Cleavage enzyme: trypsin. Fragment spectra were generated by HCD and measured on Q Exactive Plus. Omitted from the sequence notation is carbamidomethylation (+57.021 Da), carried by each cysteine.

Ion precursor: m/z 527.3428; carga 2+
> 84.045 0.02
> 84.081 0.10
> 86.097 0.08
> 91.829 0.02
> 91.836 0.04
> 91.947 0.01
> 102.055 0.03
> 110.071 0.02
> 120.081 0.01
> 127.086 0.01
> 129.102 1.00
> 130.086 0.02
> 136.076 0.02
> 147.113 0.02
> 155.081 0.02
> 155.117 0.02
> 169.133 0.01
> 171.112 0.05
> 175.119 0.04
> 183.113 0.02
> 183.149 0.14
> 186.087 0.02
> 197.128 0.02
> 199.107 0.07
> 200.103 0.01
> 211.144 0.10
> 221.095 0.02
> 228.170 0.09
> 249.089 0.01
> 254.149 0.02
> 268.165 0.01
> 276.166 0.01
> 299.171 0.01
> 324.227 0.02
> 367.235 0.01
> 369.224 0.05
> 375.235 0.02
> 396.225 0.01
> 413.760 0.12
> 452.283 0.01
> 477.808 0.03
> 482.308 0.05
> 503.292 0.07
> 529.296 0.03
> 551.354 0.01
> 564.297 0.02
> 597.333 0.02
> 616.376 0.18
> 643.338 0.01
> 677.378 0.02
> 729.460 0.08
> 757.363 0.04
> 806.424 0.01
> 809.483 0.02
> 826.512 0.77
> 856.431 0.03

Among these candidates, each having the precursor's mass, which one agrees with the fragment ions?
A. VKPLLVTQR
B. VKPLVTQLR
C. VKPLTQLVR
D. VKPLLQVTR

VKPLLQVTR, choice D.

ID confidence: 99%
Annotation: 175.119 (y1) | 276.166 (y2) | 375.235 (y3) | 503.292 (y4) | 616.376 (y5) | 729.460 (y6) | 826.512 (y7) | 413.760 (y7^2) | 477.808 (y8^2) | 228.170 (b2) | 809.483 (y7-NH3) | 211.144 (b2-NH3) | 324.227 (internal-PLL) | 452.283 (internal-PLLQ) | 551.354 (internal-PLLQV) | 84.045 (immonium Q-NH3) | 84.081 (immonium K-NH3) | 86.097 (immonium L/I)